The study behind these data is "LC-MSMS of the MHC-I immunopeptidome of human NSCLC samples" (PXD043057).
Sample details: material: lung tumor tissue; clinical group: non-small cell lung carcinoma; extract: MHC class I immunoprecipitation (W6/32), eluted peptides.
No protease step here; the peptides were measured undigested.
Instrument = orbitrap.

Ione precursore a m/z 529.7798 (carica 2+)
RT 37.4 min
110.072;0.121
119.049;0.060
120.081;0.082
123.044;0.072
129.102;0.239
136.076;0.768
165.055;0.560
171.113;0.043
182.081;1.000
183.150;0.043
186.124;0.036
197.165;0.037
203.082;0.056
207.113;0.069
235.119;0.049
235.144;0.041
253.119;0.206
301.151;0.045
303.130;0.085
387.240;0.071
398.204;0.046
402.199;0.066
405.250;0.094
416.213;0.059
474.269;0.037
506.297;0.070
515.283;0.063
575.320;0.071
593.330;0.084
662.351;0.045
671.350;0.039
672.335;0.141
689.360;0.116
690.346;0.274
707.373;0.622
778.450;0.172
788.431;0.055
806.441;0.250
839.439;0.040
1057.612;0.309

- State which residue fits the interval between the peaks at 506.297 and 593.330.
  The gap comes to 87.033. The residue that fits is serine (S), residue mass 87.032.

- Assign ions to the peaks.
  182.081 y1 | 253.119 y2 | 405.250 b3 | 506.297 b4 | 593.330 b5 | 707.373 b6 | 806.441 b7 | 387.240 b3-H2O | 575.320 b5-H2O | 689.360 b6-H2O | 690.346 b6-NH3 | 788.431 b7-H2O | 778.450 a7 | 171.113 internal VA | 301.151 internal SNV | 303.130 internal TSN | 402.199 internal TSNV | 416.213 internal LTSN | 136.076 immonium Y

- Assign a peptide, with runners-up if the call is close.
  KYLTSNVAY
Estimated confidence: 0.99

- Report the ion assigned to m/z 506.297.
  The ion observed at m/z 506.297 is b4. It represents the first 4 residues (KYLT), charge 1+.

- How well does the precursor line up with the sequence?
  The calculated value is m/z 529.7795, and the resulting error is +0.6 ppm.